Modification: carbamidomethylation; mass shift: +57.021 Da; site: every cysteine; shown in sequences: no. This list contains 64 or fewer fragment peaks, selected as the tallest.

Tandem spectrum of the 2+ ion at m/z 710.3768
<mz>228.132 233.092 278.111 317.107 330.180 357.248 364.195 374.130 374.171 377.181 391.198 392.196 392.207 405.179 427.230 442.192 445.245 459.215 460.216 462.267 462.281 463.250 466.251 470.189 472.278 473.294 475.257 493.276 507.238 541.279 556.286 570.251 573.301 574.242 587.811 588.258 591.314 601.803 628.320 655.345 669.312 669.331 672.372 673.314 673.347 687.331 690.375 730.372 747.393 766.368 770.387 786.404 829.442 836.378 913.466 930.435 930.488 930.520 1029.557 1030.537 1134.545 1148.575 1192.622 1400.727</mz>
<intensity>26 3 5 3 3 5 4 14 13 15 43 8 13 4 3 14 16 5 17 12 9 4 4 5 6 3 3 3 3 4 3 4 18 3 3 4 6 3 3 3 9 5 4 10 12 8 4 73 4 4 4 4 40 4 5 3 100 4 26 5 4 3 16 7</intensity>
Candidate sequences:
1) LNYVTVGSNDLPK: 0.99
Theoretical neutral mass: 1418.7405 Da
Bond coverage: 8 of 12
Organism: Caulobacter vibrioides
Identified fragments:
- 357.248: y3
- 472.278: y4
- 673.347: y6
- 730.372: y7
- 829.442: y8
- 930.488: y9
- 1029.557: y10
- 1192.622: y11
- 228.132: b2
- 391.198: b3
- 591.314: b5
- 690.375: b6
- 747.393: b7
- 655.345: y6-18
- 913.466: y9-17
- 587.811: y11-18^2
- 374.171: b3-17
- 573.301: b5-18
- 672.372: b6-18
- 278.111: int(NY)
- 317.107: int(SND)
- 374.130: int(GSND)
- 377.181: int(NYV)

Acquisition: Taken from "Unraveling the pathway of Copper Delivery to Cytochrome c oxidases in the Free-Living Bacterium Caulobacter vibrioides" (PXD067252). The sample comes from Caulobacter vibrioides NA1000. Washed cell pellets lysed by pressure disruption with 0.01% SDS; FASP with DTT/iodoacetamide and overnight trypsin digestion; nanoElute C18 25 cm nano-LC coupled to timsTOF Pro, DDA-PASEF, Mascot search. Experimental condition: strain: NA1000; material: whole cells. Enzymatic digestion was performed using trypsin. Source instrument: timsTOF Pro.